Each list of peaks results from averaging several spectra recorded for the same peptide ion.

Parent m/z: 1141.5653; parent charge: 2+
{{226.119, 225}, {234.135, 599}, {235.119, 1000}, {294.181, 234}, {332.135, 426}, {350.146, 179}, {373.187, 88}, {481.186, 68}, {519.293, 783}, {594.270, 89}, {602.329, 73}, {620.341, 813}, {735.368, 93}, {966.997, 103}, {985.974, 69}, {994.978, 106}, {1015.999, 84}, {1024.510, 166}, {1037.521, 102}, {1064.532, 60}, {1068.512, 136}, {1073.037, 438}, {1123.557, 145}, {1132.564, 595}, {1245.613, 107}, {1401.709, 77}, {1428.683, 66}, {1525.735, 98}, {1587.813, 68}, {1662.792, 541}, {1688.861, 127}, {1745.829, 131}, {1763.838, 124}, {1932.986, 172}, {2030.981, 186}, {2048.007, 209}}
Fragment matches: 226.119 = int. PQ, 235.119 = b2, 294.181 = y2, 332.135 = b3-H2O, 350.146 = b3, 373.187 = int. PQF, 481.186 = b4, 519.293 = y4, 594.270 = b5, 602.329 = y5-H2O, 620.341 = y5, 735.368 = y6, 966.997 = y17^2+, 985.974 = b18-H2O^2+, 994.978 = b18^2+, 1015.999 = y18-NH3^2+, 1024.510 = y18^2+, 1037.521 = b9, 1064.532 = y19-NH3^2+, 1068.512 = b19^2+, 1073.037 = y19^2+, 1132.564 = precursor-H2O^2+, 1245.613 = y11, 1401.709 = y12, 1587.813 = y14, 1662.792 = b15, 1688.861 = y15, 1745.829 = b16-H2O, 1763.838 = b16, 1932.986 = y17, 2030.981 = y18-NH3, 2048.007 = y18
Proposed peptides:
* HPDMLTSVRPNGLEDTPQFK | very strong, 99%
Molecular formula: C99H156N28O32S | Monoisotopic mass: 2281.1161 Da | Backbone bonds with an ion: 13 of 19 | Taxon: Escherichia coli

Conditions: The sample was sourced from Escherichia coli. These are HCD spectra.